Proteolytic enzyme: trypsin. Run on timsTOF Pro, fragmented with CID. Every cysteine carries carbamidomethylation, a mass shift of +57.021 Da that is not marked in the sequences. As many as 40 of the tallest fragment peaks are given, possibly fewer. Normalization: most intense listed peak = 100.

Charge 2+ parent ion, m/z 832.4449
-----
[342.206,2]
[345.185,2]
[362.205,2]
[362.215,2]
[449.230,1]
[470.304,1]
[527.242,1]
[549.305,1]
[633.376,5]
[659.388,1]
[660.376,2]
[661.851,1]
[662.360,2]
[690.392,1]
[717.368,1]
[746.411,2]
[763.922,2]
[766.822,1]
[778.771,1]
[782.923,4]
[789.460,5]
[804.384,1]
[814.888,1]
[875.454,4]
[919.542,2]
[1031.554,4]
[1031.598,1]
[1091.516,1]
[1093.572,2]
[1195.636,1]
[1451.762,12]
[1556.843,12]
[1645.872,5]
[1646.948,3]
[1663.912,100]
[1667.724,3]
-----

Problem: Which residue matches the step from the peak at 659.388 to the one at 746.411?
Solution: The residue mass of serine (S) is 87.032, which matches the gap of 87.023.

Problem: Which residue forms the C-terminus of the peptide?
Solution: That is lysine (K).

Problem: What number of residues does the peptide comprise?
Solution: 15 residues long.

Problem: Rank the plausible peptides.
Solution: VLEKYGVESSPINTK
Confidence: high
Runners-up: none

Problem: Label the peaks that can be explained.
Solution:
b3	342.206
y3-NH3	345.185
y3	362.205
b4	470.304
b5	633.376
y6	659.388
y12^2	661.851
b6	690.392
y13-H2O^2	717.368
y7	746.411
y14^2	782.923
b7	789.460
y8	875.454
y10	1031.554
y13	1451.762
precursor	1663.912

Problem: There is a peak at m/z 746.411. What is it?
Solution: m/z 746.411, ion y7, the last 7 residues (SSPINTK), charge 1+.

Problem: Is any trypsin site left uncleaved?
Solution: Missed sites: 1, after K4.